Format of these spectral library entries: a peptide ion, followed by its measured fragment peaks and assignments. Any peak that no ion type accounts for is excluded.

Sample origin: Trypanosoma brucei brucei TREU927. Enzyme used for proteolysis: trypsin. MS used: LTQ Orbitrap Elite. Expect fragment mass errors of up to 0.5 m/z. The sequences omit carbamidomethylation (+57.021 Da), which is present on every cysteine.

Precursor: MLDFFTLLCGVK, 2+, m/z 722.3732
217.1 24 <a2>
245.2 23 <b2>
360.1 34 <b3>
463.2 65 <y4>
479.3 20 <a4>
507.2 20 <b4>
576.4 51 <y5>
654.4 31 <b5>
657.0 8 <y11 2+>
689.4 39 <y6>
755.4 17 <b6>
790.4 100 <y7>
791.5 25 <y7 M+1>
868.5 25 <b7>
937.5 91 <y8>
938.5 17 <y8 M+1>
981.5 13 <b8>
1084.7 28 <y9>
1085.5 8 <y9 M+1>
1141.6 11 <b9>
1199.6 82 <y10>
1200.7 11 <y10 M+1>
1279.7 9 <b11-H2O>
1297.6 61 <b11>
1298.7 27 <b11 M+1>
How sure: 99%